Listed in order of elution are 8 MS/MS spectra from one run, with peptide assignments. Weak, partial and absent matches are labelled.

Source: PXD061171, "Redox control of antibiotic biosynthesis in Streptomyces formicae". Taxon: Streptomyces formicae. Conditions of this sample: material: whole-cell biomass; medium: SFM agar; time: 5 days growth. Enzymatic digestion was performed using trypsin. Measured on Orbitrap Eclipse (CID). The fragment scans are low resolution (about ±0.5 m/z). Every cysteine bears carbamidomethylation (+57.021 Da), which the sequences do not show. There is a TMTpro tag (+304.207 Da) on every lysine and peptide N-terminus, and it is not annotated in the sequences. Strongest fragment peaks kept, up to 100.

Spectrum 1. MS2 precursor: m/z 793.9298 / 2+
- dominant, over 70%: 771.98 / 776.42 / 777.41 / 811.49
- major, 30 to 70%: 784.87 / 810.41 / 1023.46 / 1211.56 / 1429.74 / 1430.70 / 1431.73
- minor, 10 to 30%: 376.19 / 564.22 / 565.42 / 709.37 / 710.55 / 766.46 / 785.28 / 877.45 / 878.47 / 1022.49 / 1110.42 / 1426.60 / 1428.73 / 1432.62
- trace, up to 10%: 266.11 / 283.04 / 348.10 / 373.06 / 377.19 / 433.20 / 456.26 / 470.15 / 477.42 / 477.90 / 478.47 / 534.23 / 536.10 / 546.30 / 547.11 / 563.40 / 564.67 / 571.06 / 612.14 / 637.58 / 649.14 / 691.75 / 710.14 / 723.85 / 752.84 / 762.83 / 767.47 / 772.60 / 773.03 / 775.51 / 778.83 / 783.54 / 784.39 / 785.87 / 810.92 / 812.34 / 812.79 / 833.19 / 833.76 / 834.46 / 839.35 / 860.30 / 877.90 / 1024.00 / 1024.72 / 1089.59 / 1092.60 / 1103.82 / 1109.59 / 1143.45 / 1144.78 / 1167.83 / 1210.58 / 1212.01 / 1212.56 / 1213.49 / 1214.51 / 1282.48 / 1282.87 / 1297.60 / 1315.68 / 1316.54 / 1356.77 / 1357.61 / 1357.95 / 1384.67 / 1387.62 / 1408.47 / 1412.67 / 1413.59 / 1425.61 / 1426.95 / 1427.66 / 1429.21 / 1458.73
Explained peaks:
y7	709.37
y8 +T	810.41
y10 +PD	1022.49
y11 +S	1109.59
y12 +T	1210.58
b1 +A	376.19
b2 +T	477.42
b3 +S	564.22
b5 +PD	776.42
b6 +T	877.45
b3-H2O	546.30
precursor-H2O^2+	784.87
precursor-NH3^2+	785.28
b1 iso1	377.19
Proposed peptide: ATSPDTPPAATPR via the M+1 peak (almost certain, 99%)
Chemical formula: C62[13C]7H113N17[15N]2O23
Intensity explained: 27%

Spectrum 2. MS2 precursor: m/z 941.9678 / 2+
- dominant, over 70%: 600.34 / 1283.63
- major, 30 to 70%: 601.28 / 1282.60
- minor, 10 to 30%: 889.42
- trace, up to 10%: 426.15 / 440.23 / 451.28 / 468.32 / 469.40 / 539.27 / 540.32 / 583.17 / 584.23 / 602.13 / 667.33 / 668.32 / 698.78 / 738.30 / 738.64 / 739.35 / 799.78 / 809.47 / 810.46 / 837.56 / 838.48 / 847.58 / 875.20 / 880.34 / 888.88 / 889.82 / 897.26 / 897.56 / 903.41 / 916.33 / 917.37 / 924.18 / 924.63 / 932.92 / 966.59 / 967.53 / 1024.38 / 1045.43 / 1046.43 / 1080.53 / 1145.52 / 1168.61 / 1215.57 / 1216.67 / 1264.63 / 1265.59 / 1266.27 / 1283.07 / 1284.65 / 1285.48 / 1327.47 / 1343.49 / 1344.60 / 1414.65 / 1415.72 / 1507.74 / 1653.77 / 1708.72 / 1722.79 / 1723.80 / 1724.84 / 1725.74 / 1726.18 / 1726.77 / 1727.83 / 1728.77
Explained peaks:
y6	600.34
y10	916.33
y11 +E	1045.43
y13 +AV	1215.57
y15 +AQ	1414.65
b1 +Y	468.32
b2 +A	539.27
b4 +QA	738.30
b5 +V	837.56
b6 +E	966.59
b8 +GG	1080.53
b10 +SD	1282.60
b13 +PGA	1507.74
b10-H2O	1264.63
b10-NH3	1265.59
b1 iso1	469.40
y10 iso1	917.37
y13 iso1	1216.67
Proposed peptide: YAQAVEGGSDPGAAER via the M+1 peak (almost certain, 99%)
Chemical formula: C73[13C]7H125N21[15N]2O29
Intensity explained: 40%

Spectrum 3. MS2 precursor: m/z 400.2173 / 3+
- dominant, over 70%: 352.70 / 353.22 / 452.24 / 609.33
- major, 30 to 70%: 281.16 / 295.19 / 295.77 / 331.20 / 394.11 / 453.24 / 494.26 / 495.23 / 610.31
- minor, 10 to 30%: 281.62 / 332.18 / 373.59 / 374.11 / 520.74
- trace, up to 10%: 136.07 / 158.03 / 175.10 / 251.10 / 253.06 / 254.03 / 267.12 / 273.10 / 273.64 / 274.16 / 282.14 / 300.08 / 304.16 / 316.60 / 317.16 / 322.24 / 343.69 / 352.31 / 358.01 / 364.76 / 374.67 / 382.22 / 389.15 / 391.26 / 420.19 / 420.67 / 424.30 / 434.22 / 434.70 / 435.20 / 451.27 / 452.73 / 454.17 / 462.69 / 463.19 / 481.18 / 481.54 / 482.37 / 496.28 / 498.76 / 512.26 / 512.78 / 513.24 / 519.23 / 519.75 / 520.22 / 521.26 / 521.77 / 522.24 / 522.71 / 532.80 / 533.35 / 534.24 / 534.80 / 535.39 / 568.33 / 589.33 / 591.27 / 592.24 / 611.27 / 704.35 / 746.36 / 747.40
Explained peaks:
y1 +R	175.10
y3 +GV	331.20
y4 +Y	494.26
y5 +D	609.33
y6 +H	746.36
y6^2+	374.11
b1 +F	452.24
b2 +H	589.33
b2^2+	295.19
b3^2+ +D	352.70
b4^2+ +Y	434.22
b5^2+ +G	462.69
a1	424.30
precursor-H2O^3+	394.11
Proposed peptide: FHDYGVR via the M+1 peak (almost certain, 99%)
Chemical formula: C49[13C]7H81N13[15N]2O14
Intensity explained: 49%

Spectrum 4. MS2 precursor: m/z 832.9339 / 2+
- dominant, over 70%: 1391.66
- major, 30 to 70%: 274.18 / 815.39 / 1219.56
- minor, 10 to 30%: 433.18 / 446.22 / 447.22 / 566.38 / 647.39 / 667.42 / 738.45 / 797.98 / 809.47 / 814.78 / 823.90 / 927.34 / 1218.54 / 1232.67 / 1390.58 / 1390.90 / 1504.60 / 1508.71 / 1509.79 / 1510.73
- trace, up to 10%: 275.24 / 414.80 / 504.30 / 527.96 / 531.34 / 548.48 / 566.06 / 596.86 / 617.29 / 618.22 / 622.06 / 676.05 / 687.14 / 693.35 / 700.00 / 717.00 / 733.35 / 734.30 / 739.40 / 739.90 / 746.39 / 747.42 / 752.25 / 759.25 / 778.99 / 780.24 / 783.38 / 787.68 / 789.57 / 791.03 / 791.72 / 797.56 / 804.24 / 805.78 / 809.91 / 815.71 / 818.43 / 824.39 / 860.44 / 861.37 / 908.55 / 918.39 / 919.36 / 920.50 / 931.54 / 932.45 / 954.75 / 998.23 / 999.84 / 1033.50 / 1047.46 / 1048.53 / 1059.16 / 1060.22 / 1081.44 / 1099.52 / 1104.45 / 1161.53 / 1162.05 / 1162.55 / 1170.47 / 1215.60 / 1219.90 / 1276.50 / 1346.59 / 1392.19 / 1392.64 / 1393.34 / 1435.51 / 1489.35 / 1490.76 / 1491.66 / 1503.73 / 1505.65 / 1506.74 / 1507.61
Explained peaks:
y2 +VR	274.18
y4 +GD	446.22
y7 +TAD	733.35
y9 +N[Deamidated]A	919.36
y10 +E	1048.53
y11 +L	1161.53
y12 +A	1232.67
b1 +Q	433.18
b2 +A	504.30
b3 +L	617.29
b4 +E	746.39
b6 +N[Deamidated]A	932.45
b7 +T	1033.50
b9 +AD	1219.56
b11 +GD	1391.66
b12 +V	1490.76
y12-NH3	1215.60
precursor-H2O^2+	823.90
b4 iso1	747.42
Proposed peptide: QALEN[Deamidated]ATADGDVR (more likely than not, 75%); alternatively QALENATADGDVR via the M+1 peak (less likely, 10%)
Deamidation and a 13C precursor both add about 1 Da.

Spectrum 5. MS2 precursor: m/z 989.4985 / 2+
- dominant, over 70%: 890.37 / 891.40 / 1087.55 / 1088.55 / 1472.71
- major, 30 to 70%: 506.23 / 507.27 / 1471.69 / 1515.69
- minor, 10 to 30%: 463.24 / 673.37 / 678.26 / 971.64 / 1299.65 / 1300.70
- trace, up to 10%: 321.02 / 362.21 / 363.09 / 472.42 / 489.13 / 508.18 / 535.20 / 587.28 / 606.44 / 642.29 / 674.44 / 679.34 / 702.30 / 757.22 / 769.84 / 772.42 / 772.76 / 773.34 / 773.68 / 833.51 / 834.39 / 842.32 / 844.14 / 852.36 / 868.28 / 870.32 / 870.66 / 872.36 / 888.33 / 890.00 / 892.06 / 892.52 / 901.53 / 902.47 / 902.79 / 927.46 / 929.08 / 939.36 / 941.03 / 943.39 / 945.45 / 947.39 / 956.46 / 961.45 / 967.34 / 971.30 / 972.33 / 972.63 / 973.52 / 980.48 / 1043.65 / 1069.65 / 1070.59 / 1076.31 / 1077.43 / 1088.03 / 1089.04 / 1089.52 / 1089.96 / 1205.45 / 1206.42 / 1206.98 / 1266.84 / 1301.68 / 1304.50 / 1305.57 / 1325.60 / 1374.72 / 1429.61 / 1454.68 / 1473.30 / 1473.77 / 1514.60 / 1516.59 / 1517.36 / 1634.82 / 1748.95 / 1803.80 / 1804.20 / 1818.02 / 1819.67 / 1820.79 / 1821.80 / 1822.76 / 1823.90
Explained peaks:
y4	506.23
y6 +GD	678.26
y8 +PD	890.37
y11 +EAD	1205.45
y12 +V	1304.50
y14 +PL	1514.60
b1 +G	362.21
b2 +T	463.24
b4 +PL	673.37
b5 +V	772.42
b6 +E	901.53
b8 +AD	1087.55
b10 +PD	1299.65
b12 +GD	1471.69
y8-H2O	872.36
b4 iso1	674.44
y6 iso1	679.34
y12 iso1	1305.57
Proposed peptide: GTPLVEADPDGDPAYR via the M+1 peak (almost certain, 99%)
Chemical formula: C80[13C]7H134N20[15N]2O30
Intensity explained: 37%

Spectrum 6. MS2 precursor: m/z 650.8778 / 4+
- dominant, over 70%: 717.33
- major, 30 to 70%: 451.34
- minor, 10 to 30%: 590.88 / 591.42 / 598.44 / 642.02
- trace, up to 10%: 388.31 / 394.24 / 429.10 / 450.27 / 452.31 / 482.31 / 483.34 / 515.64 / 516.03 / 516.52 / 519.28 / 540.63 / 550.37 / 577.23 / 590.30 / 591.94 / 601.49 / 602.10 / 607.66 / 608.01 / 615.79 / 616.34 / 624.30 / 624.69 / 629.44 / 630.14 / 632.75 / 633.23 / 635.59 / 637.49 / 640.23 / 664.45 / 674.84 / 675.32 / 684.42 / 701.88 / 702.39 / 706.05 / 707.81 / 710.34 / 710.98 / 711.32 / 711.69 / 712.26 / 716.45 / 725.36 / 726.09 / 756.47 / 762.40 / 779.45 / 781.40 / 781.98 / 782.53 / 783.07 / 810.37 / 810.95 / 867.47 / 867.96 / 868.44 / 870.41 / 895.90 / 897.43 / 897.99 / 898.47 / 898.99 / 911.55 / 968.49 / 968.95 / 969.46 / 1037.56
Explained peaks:
y1 +K	451.34
y3 +NV	664.45
b6^2+	590.88
b10^2+	781.98
b12^2+ +GN	867.47
b16^3+ or b9-NH3^2+	717.33
y1 iso1	452.31
Proposed peptide: DASGLKPATLGNSDNVK via the M+1 peak (almost certain, 99%)
Chemical formula: C94[13C]21H194N24[15N]6O36
Intensity explained: 50%

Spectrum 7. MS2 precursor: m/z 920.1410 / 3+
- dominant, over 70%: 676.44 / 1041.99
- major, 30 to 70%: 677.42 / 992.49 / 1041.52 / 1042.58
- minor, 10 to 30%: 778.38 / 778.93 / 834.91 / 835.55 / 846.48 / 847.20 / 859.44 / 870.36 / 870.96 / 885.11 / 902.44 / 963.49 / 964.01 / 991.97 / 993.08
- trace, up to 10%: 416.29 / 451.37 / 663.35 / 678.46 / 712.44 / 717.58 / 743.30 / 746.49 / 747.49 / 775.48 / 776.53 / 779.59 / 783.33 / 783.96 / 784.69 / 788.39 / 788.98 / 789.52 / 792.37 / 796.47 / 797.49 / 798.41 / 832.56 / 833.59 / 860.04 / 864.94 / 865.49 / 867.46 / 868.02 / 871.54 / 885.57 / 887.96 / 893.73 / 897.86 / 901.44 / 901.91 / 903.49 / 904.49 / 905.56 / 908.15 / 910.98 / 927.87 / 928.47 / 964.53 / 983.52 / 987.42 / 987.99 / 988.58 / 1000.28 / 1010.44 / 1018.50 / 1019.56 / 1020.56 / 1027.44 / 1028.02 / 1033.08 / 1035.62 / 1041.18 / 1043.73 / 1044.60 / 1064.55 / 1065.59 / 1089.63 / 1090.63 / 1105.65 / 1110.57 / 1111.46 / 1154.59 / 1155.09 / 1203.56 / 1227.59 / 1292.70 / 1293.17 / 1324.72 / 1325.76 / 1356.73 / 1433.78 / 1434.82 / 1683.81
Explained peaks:
y5	676.44
y6 +V	775.48
y7 +G	832.56
y9 +DA	1018.50
y10 +A	1089.63
y15^2+	847.20
b7	1064.55
b8 +Y	1227.59
b9 +E	1356.73
b11^2+ +QA	778.38
b12^2+ +L	834.91
b13^2+ +A	870.36
b15^2+ +DA	963.49
b16^2+ +G	991.97
b17^2+ +V	1041.99
y8-H2O	885.57
y5 iso1	677.42
y6 iso1	776.53
y7 iso1	833.59
y9 iso1	1019.56
b7 iso1	1065.59
Proposed peptide: TNSQSEIYEQALADAGVPYQLR via the M+1 peak (highly likely, 85%); alternatively TNSQSEIYEQ[Deamidated]ALADAGVPYQLR (less likely, 5%)
Deamidation and a 13C precursor both add about 1 Da.
Chemical formula: C114[13C]7H190N30[15N]2O41
Intensity explained: 44%

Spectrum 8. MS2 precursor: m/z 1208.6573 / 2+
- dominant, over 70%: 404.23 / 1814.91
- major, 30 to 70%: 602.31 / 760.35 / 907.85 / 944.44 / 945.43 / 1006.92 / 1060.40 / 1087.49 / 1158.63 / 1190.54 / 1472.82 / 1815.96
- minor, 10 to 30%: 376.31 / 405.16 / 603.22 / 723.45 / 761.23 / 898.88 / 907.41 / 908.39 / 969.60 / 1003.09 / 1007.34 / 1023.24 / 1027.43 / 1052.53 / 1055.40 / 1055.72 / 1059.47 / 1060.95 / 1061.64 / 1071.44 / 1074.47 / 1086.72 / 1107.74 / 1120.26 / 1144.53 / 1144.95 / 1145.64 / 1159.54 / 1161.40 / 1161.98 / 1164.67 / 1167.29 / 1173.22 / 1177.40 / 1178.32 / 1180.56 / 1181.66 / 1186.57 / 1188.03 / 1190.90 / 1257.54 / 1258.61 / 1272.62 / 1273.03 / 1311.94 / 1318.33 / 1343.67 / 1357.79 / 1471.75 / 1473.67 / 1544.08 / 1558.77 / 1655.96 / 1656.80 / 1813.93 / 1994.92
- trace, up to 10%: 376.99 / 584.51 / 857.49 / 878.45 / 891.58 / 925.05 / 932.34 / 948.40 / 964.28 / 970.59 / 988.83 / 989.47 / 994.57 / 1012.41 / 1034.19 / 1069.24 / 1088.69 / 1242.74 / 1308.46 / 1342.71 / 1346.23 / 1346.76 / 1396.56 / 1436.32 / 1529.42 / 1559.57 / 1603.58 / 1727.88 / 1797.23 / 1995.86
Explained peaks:
y8	760.35
y10 +AI	944.44
y11 +D	1059.47
y12 +V	1158.63
y14 +AI	1342.71
y16 +SE	1558.77
y19^2+ +PGT	907.85
y21^2+ +PT	1006.92
b1 +V	404.23
b6	857.49
b9 +SEA	1144.53
b10 +I	1257.54
b14	1655.96
y21-NH3	1994.92
a1	376.31
y6 or b3	602.31
y15 or b12	1471.75
y19 or b16	1813.93
b1 iso1	405.16
y8 iso1	761.23
y10 iso1	945.43
y12 iso1	1159.54
b10 iso1	1258.61
y21-NH3 iso1	1995.86
Proposed peptide: VPTPGTSEAIVDAIASAVEGAR via the M+1 peak (almost certain, 99%)
Chemical formula: C98[13C]7H176N26[15N]2O36
Intensity explained: 38%